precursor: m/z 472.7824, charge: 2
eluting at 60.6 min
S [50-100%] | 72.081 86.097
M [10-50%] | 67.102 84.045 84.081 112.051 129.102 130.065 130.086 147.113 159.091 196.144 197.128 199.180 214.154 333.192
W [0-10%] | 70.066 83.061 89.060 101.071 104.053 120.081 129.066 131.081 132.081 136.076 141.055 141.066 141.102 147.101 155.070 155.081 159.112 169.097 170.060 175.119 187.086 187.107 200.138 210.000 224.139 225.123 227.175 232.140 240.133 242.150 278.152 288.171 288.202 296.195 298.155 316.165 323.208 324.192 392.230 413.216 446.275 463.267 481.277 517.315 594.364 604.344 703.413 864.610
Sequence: QLVSALWK, 0.99
Monoisotopic mass: 943.5491 Da | Protein: Tetratricopeptide (TPR) repeat family protein (BG04_2590, A0A0B6A8Q8) | Precursor neutral mass: 943.550 Da | Order taken from the database: Q1-L2
Labelled peaks:
mz,ion
147.113,y1
333.192,y2
446.275,y3
517.315,y4
604.344,y5
703.413,y6
242.150,b2
129.102,y1-H2O
130.086,y1-NH3
316.165,y2-NH3
224.139,b2-H2O
225.123,b2-NH3
323.208,b3-H2O
324.192,b3-NH3
481.277,b5-H2O
594.364,b6-H2O
101.071,a1
214.154,a2
159.112,internal-VS-CO
169.097,internal-VS-H2O
187.107,internal-VS
72.081,imm(V)
84.045,imm(Q-NH3)
84.081,imm(K-NH3)
86.097,imm(L/I)
159.091,imm(W)

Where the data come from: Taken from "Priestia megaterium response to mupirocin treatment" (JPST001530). Species sampled: Priestia megaterium NBRC 15308 = ATCC 14581. Experimental condition: strain: NBRC 15308 (ATCC 14581). Protein cleavage by trypsin. Acquired on Q Exactive.